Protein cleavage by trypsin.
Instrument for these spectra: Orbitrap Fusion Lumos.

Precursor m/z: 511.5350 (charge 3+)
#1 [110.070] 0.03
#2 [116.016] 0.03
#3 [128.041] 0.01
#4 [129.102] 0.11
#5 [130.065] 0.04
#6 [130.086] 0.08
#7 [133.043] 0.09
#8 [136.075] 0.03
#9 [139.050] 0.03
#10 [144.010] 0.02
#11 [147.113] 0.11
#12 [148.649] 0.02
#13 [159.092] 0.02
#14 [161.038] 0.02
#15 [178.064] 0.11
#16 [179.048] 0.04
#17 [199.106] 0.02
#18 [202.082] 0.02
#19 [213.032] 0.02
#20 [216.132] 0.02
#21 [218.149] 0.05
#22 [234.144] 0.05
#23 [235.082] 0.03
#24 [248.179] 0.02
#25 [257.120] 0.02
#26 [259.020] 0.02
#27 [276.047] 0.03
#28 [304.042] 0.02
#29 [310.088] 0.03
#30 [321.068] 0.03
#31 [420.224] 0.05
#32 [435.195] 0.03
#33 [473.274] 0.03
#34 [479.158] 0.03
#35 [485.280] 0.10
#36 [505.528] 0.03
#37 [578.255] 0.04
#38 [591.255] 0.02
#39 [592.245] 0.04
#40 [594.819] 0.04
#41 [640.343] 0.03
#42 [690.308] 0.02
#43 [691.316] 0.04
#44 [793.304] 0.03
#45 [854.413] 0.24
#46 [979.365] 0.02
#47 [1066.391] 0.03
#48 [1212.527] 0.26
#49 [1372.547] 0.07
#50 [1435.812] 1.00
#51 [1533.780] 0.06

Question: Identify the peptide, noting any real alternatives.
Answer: {"C[+57.0215]C[+57.0215]GGEDYRDWSK": "99%"}

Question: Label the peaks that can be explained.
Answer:
y10	1212.527
y6	854.413
y1-H2O	129.102
y1	147.113
a1	133.043
y1-NH3	130.086
y11	1372.547
y2	234.144
y3	420.224
y9++	578.255
Imm-Y	136.075
internal DYR	435.195
parent-H2O+++	505.528
b2	321.068
y2-H2O	216.132
Imm-W	159.092

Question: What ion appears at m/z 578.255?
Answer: The peak at m/z 578.255 comes from y9++, that is, the last 9 residues (GEDYRDWSK), charge 2+.

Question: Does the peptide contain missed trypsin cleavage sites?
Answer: Missed sites: 1, after R8.

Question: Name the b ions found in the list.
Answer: b2.